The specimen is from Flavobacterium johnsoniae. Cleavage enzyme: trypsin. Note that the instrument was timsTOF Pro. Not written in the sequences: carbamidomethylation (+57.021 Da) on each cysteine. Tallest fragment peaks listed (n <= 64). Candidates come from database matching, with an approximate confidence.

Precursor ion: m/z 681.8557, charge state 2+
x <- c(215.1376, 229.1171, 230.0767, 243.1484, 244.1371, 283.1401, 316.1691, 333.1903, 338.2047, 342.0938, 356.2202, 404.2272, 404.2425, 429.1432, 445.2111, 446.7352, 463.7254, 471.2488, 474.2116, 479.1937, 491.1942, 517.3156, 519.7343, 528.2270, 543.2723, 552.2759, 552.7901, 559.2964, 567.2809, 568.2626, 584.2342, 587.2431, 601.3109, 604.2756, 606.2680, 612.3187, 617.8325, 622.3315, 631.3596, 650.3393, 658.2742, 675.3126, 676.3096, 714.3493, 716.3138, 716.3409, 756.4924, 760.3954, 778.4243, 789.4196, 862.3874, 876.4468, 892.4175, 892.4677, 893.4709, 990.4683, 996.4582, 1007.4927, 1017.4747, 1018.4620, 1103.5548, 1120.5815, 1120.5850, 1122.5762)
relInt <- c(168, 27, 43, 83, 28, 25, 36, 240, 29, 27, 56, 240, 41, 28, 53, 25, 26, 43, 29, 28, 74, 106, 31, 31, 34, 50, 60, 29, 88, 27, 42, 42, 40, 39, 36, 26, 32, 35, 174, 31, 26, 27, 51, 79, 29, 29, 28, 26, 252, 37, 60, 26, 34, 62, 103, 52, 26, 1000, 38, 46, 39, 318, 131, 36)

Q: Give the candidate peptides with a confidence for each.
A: ELIDNFNIAWK
Confidence in the match: confident
Next best: -

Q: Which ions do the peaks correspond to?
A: 333.1903 y2+; 404.2272 y3+; 517.3156 y4+; 631.3596 y5+; 778.4243 y6+; 892.4677 y7+; 446.7352 y7++; 1007.4927 y8+; 1120.5815 y9+; 356.2202 b3+; 471.2488 b4+; 316.1691 y2-NH3+; 990.4683 y8-NH3+; 1103.5548 y9-NH3+; 552.2759 y9-NH3++; 338.2047 b3-H2O+; 567.2809 b5-H2O+; 568.2626 b5-NH3+; 714.3493 b6-H2O+; 215.1376 a2+; 229.1171 internal-ID; 230.0767 internal-DN

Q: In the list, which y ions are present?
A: y2, y3, y4, y5, y6, y7, y8 and y9.

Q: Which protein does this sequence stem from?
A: Polyphosphate kinase (ppk, A0A1M5IBI1), residues 632 to 642.